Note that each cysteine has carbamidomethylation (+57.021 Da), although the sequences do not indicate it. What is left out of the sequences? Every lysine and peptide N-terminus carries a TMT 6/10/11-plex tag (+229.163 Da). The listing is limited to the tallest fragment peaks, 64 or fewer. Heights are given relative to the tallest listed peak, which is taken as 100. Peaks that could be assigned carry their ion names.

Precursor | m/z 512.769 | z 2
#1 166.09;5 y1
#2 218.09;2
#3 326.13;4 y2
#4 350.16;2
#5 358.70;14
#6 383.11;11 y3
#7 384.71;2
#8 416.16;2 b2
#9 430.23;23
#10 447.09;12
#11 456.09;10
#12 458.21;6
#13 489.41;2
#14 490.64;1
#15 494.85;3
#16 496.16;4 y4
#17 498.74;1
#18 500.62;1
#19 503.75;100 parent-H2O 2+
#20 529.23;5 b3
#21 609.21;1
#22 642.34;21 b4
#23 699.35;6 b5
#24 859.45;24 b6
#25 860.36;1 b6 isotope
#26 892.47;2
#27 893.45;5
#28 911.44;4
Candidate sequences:
1. GELLGCF (0.99)
Modifications: only the fixed ones; Elemental formula: C43[13C]4H74N9[15N]O13S; Bonds covered: 5 of 6; Protein's organism: Rattus norvegicus; Neutral mass: 1023.523 Da; Cleavage: one end was not made by the enzyme; Residues the ladder does not order: G1-E2

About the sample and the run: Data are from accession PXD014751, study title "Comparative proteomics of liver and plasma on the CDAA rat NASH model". The sample under study is from Rattus norvegicus. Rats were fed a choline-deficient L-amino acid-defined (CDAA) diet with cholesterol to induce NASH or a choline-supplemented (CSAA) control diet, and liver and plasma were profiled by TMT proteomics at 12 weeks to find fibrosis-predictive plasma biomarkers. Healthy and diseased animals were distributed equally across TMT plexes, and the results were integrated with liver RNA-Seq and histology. Recorded for this sample: strain: Han Wistar (RjHan:WI); time: 12 weeks on diet; diet: CDAA and CSAA animals mixed in one TMT plex. Proteins were subjected to digestion with trypsin. Instrument: Orbitrap Fusion Lumos, CID. Fragments were measured at unit resolution, so match them within 0.5 m/z.